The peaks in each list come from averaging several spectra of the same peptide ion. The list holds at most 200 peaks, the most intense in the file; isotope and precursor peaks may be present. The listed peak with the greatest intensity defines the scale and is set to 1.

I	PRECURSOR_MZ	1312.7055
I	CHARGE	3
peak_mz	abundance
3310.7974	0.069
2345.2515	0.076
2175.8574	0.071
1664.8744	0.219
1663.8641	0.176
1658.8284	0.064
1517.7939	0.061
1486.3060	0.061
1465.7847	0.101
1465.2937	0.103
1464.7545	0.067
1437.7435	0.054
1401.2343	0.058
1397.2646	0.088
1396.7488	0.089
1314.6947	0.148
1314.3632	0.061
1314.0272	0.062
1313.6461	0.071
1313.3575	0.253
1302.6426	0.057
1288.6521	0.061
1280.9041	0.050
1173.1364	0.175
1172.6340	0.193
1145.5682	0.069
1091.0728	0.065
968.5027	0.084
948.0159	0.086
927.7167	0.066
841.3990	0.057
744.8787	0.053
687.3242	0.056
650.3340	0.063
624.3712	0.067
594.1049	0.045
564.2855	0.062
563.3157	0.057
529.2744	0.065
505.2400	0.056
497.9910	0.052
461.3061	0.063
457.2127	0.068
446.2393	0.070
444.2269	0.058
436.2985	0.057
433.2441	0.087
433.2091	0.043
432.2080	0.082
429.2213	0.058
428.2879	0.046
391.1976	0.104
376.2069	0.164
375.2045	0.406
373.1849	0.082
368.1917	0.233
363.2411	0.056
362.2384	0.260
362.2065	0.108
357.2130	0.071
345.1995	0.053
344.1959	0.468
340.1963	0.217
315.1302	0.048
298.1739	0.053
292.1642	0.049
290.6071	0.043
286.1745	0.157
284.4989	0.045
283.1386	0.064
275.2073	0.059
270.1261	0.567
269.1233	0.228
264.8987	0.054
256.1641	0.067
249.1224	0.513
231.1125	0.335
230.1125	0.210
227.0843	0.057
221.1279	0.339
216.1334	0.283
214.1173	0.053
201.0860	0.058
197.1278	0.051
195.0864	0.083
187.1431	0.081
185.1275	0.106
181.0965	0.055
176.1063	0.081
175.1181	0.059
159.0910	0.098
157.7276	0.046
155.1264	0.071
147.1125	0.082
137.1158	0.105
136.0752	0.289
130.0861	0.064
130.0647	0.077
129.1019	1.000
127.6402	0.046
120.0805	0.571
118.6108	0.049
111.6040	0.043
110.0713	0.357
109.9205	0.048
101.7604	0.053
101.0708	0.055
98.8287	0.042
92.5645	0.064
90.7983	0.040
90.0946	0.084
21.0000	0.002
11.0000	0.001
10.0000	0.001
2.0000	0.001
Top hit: FTIAASFGNVHGVYKPGNVVLTPTILRDSQEYVSKK
Certainty: 90%
Modified residues: none; Molecular formula: C180H283N47O52; Theoretical neutral mass: 3935.0945 Da; Intensity explained: 50%; Bond coverage: 11 of 35; Taxon: Escherichia coli
Assignments:
101.0708,imm(Q)
110.0713,imm(H)
120.0805,imm(F)
129.1019,y1-H2O
130.0861,y1-NH3
136.0752,imm(Y)
147.1125,y1
221.1279,a2
230.1125,int AAS
231.1125,b2-H2O
249.1224,b2
256.1641,int IAA
269.1233,int PGN
275.2073,y2
286.1745,int TIA
344.1959,b3-H2O
345.1995,b3-H2O isotope
357.2130,int TIAA
362.2065,b3
362.2384,y3
363.2411,y3 isotope
368.1917,int PGNV
433.2441,b4
446.2393,int YKPG
457.2127,int HGVY
461.3061,y4
564.2855,b11-H2O^2
624.3712,y5
968.5027,y8
1145.5682,b11
1172.6340,y21^2
1173.1364,y21^2 isotope
1664.8744,y30-NH3^2

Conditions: This sample is of Escherichia coli origin. Fragmentation: HCD.